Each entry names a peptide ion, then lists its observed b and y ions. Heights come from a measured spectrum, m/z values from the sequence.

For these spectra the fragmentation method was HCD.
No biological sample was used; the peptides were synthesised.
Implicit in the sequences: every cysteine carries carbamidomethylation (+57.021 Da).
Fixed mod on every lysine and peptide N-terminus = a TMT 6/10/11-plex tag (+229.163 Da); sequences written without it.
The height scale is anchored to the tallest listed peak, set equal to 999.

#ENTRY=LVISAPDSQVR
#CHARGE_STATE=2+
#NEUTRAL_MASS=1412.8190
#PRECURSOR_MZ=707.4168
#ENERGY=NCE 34
175.1190 (240)(y1) 274.1874 (30)(y2) 343.2543 (679)(b1) 402.2459 (20)(y3)
442.3227 (609)(b2) 489.2780 (999)(y4) 555.4067 (330)(b3) 604.3049 (20)(y5)
642.4388 (240)(b4) 701.3577 (180)(y6) 713.4759 (390)(b5) 772.3948 (110)(y7)
859.4268 (320)(y8) 925.5556 (320)(b7) 972.5109 (340)(y9) 1012.5876 (40)(b8)
1071.5793 (380)(y10) 1140.6462 (70)(b9) 1239.7146 (50)(b10)

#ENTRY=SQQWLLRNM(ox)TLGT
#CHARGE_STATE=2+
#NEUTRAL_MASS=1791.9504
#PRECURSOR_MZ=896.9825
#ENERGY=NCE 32
177.0870 (55)(y2) 290.1711 (55)(y3) 317.2022 (805)(b1) 391.2187 (55)(y4)
445.2608 (777)(b2) 571.3376 (444)(b7++) 573.3194 (833)(b3) 628.3591 (416)(b8++)
674.8557 (83)(y11++) 701.8768 (194)(b9++) 752.4006 (472)(b10++) 759.3987 (721)(b4)
808.3982 (222)(y7) 808.9426 (611)(b11++) 837.4534 (444)(b12++) 872.4828 (999)(b5)
921.4822 (194)(y8) 985.5668 (555)(b6) 1034.5663 (111)(y9) 1141.6680 (111)(b7)
1220.6456 (111)(y10) 1348.7042 (83)(y11)

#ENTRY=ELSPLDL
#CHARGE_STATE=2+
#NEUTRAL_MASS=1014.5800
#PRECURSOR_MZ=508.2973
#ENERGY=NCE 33
132.1019 (200)(y1) 247.1288 (310)(y2) 359.2128 (100)(b1) 360.2129 (10)(y3)
457.2657 (40)(y4) 472.2969 (170)(b2) 559.3289 (999)(b3) 656.3817 (40)(b4)
769.4657 (270)(b5) 884.4927 (280)(b6)

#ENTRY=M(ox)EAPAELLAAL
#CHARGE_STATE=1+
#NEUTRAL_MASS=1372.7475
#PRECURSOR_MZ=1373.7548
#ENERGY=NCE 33
203.1390 (10)(y2) 377.2056 (210)(b1) 387.2602 (10)(y4) 500.3443 (10)(y5)
506.2482 (529)(b2) 577.2853 (999)(b3) 674.3381 (70)(b4) 745.3752 (190)(b5)
797.4767 (140)(y8) 868.5139 (30)(y9) 874.4178 (589)(b6) 987.5018 (539)(b7)
1100.5859 (480)(b8) 1171.6230 (380)(b9) 1242.6602 (210)(b10)

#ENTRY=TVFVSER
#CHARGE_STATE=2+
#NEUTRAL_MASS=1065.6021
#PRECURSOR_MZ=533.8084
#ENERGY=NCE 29
175.1190 (999)(y1) 304.1616 (30)(y2) 331.2179 (210)(b1) 391.1936 (40)(y3)
430.2863 (180)(b2) 490.2620 (50)(y4) 577.3547 (340)(b3) 637.3304 (170)(y5)
676.4232 (500)(b4) 736.3988 (230)(y6) 763.4551 (260)(b5) 892.4977 (569)(b6)

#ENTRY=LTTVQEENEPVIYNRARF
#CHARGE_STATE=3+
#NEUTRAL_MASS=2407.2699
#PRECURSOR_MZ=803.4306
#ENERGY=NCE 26
275.1664 (20)(y4++) 322.1874 (30)(y2) 343.2543 (210)(b1) 393.2245 (50)(y3)
413.7196 (40)(y6++) 444.3019 (90)(b2) 470.2616 (40)(y7++) 545.3496 (100)(b3)
568.3222 (999)(y9++) 632.8435 (70)(y10++) 644.4180 (270)(b4) 689.8649 (330)(y11++)
772.4766 (230)(b5) 818.9075 (50)(y13++) 882.9368 (70)(y14++) 901.5192 (270)(b6)
932.4710 (40)(y15++) 982.9949 (80)(y16++) 1008.5336 (60)(b15++) 1030.5618 (220)(b7)
1033.5187 (300)(y17++) 1044.0521 (30)(b16++) 1135.6371 (70)(y9) 1144.6047 (70)(b8)
1273.6473 (320)(b9)

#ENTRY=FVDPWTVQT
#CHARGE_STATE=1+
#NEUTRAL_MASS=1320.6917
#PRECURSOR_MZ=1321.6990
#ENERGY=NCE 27
377.2386 (40)(b1) 476.3070 (90)(b2) 591.3340 (999)(b3) 688.3867 (30)(b4)
731.3723 (110)(y6) 874.4661 (150)(b5) 975.5137 (200)(b6) 1074.5822 (310)(b7)
1202.6407 (250)(b8)

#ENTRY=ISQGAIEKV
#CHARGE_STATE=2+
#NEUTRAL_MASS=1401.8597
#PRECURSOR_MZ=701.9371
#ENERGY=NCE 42
343.2543 (999)(b1) 430.2863 (300)(b2) 475.3441 (480)(y2) 558.3448 (250)(b3)
604.3867 (340)(y3) 615.3663 (370)(b4) 643.3976 (50)(b8++) 686.4034 (539)(b5)
717.4708 (180)(y4) 788.5079 (110)(y5) 799.4875 (210)(b6) 845.5294 (250)(y6)
928.5301 (270)(b7) 973.5880 (60)(y7) 1060.6200 (330)(y8)

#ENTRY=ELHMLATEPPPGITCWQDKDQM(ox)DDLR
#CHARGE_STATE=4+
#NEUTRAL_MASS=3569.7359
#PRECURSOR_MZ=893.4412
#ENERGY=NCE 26
175.1190 (40)(y1) 288.2030 (140)(y2) 305.1815 (120)(b3++) 370.7018 (220)(b4++)
403.2299 (40)(y3) 427.2438 (240)(b5++) 462.7624 (320)(b6++) 472.2969 (20)(b2)
513.2862 (120)(b7++) 577.8075 (340)(b8++) 609.3558 (120)(b3) 626.3339 (160)(b9++)
633.3215 (20)(y8++) 740.3962 (80)(b4) 741.6839 (80)(y16+++) 774.0349 (240)(y17+++)
793.3509 (40)(y6) 806.3857 (999)(y18+++) 853.4803 (80)(b5) 924.5175 (100)(b6)
978.4431 (40)(y13++) 1025.5651 (40)(b7) 1063.4958 (40)(y15++) 1112.0222 (200)(y16++)
1153.5610 (20)(b18++) 1154.6077 (280)(b8) 1160.5486 (280)(y17++) 1209.0750 (799)(y18++)
1265.6357 (40)(y8) 1273.5963 (40)(y19++) 1324.1201 (80)(y20++) 1359.6387 (60)(y21++)